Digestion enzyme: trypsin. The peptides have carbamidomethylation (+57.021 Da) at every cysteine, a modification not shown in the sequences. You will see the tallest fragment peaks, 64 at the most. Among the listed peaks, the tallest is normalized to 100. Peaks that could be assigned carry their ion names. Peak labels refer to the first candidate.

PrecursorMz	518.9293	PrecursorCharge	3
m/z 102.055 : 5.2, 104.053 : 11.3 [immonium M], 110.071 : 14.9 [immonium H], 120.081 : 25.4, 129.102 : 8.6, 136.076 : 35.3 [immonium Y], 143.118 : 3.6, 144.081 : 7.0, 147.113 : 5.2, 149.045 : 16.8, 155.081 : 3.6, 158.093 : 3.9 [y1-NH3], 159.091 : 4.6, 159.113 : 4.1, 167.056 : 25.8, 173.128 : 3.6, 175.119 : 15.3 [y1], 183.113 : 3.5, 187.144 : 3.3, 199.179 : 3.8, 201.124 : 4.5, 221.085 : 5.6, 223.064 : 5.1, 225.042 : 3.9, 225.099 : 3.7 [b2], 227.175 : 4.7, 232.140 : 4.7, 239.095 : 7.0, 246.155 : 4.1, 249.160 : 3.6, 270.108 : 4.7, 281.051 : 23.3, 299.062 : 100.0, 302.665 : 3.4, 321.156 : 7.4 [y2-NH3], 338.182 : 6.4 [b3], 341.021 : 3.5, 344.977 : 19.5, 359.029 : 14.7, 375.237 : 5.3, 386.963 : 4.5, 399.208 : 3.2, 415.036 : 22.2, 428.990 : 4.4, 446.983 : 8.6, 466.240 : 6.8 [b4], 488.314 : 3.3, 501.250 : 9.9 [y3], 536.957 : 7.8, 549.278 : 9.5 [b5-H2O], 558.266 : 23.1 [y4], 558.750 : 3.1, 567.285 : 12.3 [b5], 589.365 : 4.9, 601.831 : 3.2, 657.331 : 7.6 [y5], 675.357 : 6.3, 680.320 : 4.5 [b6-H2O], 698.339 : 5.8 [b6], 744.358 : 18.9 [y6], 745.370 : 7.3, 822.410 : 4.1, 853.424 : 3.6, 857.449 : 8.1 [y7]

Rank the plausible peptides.
HSLQTMLSVGYYR
P(correct): 99%

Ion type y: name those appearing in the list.
y1, y3, y4, y5, y6 and y7.

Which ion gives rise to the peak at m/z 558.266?
m/z 558.266 is y4: the last 4 residues (GYYR), charge 1+.